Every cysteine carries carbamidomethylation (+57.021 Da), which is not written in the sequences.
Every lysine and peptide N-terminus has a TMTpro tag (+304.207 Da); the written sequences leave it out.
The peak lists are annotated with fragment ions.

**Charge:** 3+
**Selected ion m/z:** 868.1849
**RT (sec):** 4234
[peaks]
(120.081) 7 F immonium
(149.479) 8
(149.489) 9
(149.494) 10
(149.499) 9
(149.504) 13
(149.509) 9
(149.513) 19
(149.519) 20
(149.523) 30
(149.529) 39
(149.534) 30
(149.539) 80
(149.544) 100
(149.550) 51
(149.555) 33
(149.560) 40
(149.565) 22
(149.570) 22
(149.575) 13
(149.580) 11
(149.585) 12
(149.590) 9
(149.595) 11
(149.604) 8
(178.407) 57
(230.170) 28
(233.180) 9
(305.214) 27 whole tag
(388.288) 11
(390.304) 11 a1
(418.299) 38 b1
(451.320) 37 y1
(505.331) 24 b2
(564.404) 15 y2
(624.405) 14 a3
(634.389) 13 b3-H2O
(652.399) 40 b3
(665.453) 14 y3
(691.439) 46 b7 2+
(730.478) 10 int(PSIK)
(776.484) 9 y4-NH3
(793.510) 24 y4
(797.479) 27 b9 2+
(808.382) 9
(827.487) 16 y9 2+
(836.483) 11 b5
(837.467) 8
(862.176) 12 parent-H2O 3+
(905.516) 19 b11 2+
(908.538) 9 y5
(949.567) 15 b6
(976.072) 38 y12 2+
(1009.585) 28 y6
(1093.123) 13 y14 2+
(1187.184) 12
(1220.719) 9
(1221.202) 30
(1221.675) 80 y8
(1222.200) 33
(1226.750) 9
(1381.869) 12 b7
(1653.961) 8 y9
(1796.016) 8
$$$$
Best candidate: LSFPSIKPDTDQTLK
Assignment confidence: 99%
Molecular formula: C100[13C]21H199N21[15N]6O34
Mass error: +5.0 ppm
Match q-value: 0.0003
Taxon: Homo sapiens
Precursor neutral mass: 2601.533 Da
Order taken from the database: P4-S5, P8-D9

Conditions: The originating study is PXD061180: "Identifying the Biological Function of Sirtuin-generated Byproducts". Origin (species): Homo sapiens. Sample conditions: strain: HCT116; material: cell lysate; extract: soluble fraction after 48-58 °C heat gradient; multiplexed treatments: water control, O-acetyl-ADP-ribose, ADP-ribose, nicotinamide, NAD, AMP (1 mM each). Cleaved with trypsin. Recorded with HCD fragmentation (instrument: Orbitrap Fusion Lumos).